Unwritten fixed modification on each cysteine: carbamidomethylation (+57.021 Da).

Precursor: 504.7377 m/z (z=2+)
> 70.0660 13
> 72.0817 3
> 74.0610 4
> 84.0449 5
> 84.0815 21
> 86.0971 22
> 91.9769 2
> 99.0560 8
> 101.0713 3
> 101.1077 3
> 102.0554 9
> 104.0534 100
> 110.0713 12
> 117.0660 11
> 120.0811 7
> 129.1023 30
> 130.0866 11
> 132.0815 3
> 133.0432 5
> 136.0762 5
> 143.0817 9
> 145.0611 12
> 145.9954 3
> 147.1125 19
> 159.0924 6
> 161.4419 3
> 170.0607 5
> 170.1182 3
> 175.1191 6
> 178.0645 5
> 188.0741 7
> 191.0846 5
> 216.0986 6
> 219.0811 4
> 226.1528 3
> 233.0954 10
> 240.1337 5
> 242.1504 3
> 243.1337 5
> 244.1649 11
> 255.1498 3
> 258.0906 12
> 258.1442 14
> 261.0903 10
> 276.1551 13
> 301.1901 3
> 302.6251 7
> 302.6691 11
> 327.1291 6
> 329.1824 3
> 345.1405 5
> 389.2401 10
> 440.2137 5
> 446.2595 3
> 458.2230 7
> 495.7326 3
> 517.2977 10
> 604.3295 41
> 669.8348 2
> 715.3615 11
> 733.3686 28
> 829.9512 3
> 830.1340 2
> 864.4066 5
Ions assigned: 147.1125 is y1 +K, 276.1551 is y2 +E, 389.2401 is y3 +L, 517.2977 is y5 +GA, 604.3295 is y6 +S, 302.6691 is y6^2+, 733.3686 is y7 +E, 864.4066 is y8 +M, 145.0611 is b2 +GS, 129.1023 is y1-18, 130.0866 is y1-17, 258.1442 is y2-18, 715.3615 is y7-18, 258.0906 is b3-18, 117.0660 is a2, 495.7326 is precursor-18^2+, 191.0846 is SM-28 internal, 216.0986 is SGA internal, 219.0811 is SM internal, 233.0954 is ME-28 internal, 242.1504 is GAL internal, 243.1337 is LE internal, 261.0903 is ME internal, 329.1824 is SGAL internal, 345.1405 is ESGA internal, 84.0449 is immonium E-18, 84.0815 is immonium K-17, 86.0971 is immonium L/I, 101.1077 is immonium K, 102.0554 is immonium E, 104.0534 is immonium M
Best hit: GSMESGALEK
Probability correct: 0.99
Could also be: nothing close
Molecular formula: C40H69N11O17S
Theoretical neutral mass: 1007.4594 Da
Bond coverage: 7 of 9
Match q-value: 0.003
Protein: Anoctamin (EmuJ_000175600, A0A087W085)
Position in protein: 741-750
Protein's organism: Echinococcus multilocularis
Peptide ends: one end was not made by the enzyme
Residues the ladder does not order: G1-S2, G6-A7

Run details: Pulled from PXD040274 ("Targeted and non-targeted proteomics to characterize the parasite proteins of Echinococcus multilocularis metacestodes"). The sample was taken from Echinococcus multilocularis. Digest: trypsin. Method used for fragmentation: HCD.